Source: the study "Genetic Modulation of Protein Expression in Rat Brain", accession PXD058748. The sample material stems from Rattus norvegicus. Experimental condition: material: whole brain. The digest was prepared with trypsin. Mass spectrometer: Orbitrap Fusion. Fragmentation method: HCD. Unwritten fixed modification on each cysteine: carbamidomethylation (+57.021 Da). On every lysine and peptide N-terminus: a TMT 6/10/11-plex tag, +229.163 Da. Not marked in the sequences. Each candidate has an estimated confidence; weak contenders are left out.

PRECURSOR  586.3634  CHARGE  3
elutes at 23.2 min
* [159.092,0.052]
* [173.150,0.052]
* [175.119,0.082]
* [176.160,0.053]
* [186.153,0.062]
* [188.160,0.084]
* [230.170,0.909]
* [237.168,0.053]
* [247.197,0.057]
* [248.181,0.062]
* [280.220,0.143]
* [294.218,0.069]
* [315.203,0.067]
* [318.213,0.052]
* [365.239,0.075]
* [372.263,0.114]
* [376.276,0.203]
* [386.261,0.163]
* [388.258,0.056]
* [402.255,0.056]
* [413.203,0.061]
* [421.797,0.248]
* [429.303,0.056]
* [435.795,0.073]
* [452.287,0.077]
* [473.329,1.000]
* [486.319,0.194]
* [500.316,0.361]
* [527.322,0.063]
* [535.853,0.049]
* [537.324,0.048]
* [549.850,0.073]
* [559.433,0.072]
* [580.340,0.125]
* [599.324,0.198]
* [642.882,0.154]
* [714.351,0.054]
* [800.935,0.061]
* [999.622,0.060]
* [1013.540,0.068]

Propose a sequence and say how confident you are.
KPSVEVADPK
Match confidence: 0.99

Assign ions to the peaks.
m/z 230.170: cleaved tag
m/z 237.168: y2^2
m/z 294.218: b1^2
m/z 376.276: y1
m/z 386.261: b3^2
m/z 413.203: int. PSVE
m/z 435.795: b4^2
m/z 473.329: y2
m/z 500.316: b5^2
m/z 549.850: b6^2
m/z 559.433: a1
m/z 642.882: b8^2
m/z 999.622: b5

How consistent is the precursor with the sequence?
Calculated m/z: 586.3640; error: -1.1 ppm.